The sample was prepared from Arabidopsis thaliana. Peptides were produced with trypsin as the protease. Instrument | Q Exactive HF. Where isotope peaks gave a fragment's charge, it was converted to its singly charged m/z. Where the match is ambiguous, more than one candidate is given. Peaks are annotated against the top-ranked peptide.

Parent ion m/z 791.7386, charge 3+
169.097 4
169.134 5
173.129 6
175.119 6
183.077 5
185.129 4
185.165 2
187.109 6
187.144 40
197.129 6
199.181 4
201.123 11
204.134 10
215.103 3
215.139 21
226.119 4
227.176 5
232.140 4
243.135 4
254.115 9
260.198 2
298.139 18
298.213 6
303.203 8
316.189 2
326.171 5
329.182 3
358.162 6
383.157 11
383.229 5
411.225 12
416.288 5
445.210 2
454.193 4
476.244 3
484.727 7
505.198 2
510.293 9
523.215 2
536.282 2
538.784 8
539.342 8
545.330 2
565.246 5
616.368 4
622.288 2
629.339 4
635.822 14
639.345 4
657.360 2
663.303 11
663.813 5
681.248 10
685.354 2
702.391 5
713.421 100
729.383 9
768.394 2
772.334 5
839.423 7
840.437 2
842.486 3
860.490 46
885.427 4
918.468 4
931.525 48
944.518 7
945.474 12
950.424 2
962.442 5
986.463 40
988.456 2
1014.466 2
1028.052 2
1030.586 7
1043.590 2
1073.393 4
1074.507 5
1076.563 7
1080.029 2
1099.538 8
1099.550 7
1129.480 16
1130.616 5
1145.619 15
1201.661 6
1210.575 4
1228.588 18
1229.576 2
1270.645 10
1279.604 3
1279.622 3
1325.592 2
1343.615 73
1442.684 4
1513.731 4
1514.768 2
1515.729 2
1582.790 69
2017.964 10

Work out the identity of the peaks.
204.134 → y2 +GK
303.203 → y3 +V
416.288 → y4 +I
545.330 → y5 +E
616.368 → y6 +A
713.421 → y7 +P
860.490 → y8 +F
931.525 → y9 +A
1030.586 → y10 +V
1145.619 → y11 +D
1080.029 → y20 2+
215.139 → b2 +TL
316.189 → b3 +T
639.345 → b6 +SVH
768.394 → b7 +E
839.423 → b8 +A
986.463 → b9 +M(ox)
1099.550 → b10 +L
1228.588 → b11 +E
1343.615 → b12 +D
1442.684 → b13 +V
1513.731 → b14 +A
187.109 → y2-NH3
842.486 → y8-H2O
197.129 → b2-H2O
484.727 → b9-H2O 2+
1210.575 → b11-H2O
1279.622 → b12-CH4SO
663.303 → b12-H2O 2+
187.144 → a2
169.097 → internal PA
215.103 → internal DV
243.135 → internal LE
298.139 → internal PAE
358.162 → internal LED
411.225 → internal PAEI
445.210 → internal FPAE
505.198 → internal M(ox)LED
510.293 → internal PAEIV

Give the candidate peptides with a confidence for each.
TLTSVHEAM(ox)LEDVAFPAEIVGK, very high, 99%

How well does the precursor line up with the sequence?
From the calculated m/z, 791.7384, an error of +0.3 ppm follows.

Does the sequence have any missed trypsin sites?
Count: 0.

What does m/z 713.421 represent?
The annotation at m/z 713.421 is y7, which stands for the last 7 residues (PAEIVGK), charge 1+.